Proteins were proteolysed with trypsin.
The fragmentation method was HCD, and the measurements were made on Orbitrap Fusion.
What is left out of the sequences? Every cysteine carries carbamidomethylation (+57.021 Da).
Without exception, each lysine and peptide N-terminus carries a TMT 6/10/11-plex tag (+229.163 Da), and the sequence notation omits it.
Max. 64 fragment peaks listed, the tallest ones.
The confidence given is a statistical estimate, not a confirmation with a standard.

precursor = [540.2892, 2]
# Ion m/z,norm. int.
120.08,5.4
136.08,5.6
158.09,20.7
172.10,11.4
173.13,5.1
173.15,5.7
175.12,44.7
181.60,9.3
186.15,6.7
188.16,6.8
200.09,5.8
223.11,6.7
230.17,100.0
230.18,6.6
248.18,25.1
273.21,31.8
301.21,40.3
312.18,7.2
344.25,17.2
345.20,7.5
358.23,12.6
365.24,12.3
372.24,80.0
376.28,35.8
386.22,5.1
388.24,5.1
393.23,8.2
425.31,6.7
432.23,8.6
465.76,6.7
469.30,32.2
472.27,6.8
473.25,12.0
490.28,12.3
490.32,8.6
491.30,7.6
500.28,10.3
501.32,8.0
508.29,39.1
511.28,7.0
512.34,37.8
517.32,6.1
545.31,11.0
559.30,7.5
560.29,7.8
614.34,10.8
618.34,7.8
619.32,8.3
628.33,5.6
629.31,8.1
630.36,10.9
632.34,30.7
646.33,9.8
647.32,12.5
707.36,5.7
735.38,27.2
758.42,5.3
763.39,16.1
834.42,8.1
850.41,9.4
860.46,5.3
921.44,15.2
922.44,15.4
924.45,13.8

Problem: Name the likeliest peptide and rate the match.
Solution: DSLSMAAR (0.99)

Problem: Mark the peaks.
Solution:
158.09  y1-NH3
175.12  y1
230.17  whole tag
345.20  b1
432.23  b2
517.32  a3
545.31  b3
614.34  b4-H2O
632.34  b4
735.38  y7
763.39  b5
834.42  b6

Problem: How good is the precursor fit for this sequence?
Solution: The m/z calculates to 540.2895, so the error is -0.5 ppm.